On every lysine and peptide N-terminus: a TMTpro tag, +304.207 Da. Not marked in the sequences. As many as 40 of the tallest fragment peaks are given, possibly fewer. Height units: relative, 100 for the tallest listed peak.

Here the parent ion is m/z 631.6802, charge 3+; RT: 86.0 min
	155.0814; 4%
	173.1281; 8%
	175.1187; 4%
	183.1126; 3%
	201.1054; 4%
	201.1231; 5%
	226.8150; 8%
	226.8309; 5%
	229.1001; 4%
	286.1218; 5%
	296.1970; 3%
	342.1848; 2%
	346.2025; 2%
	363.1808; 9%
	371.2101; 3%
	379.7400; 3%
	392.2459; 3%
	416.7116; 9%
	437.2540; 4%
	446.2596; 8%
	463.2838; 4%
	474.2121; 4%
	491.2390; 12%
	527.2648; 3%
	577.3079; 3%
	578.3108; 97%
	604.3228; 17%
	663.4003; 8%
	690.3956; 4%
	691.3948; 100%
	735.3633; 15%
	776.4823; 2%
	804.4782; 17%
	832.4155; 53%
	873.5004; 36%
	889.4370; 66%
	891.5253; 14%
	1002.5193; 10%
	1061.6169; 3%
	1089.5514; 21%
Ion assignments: y1 = 175.1187; y3 = 363.1808; y4 = 491.2390; y5 = 604.3228; y6 = 735.3633; y7 = 832.4155; y7^2+ = 416.7116; y8 = 889.4370; y9 = 1002.5193; y10 = 1089.5514; b1 = 392.2459; b2 = 463.2838; b3 = 578.3108; b4 = 691.3948; b5 = 804.4782; b8 = 1061.6169; y4-17 = 474.2121; b6-18 = 873.5004; a4 = 663.4003; a5 = 776.4823; internal GP = 155.0814; internal IS-28 = 173.1281; internal IS-18 = 183.1126; internal PM-28 = 201.1054; internal IS = 201.1231; internal PM = 229.1001; internal GPM = 286.1218; internal PML = 342.1848; internal PMLQG = 527.2648
Candidate: SADLISIGPMLQGMR
Match probability: 99%
Elemental formula: C75[13C]7H142N20[15N]2O24S2
Monoisotopic mass: 1892.0184 Da
Error: +0.2 ppm
Share of listed intensity explained: 90%
Cleavages seen: 13 of 14
Precursor neutral mass: 1892.019 Da

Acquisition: Digestion enzyme: trypsin. Analysis was carried out on Orbitrap Fusion Lumos.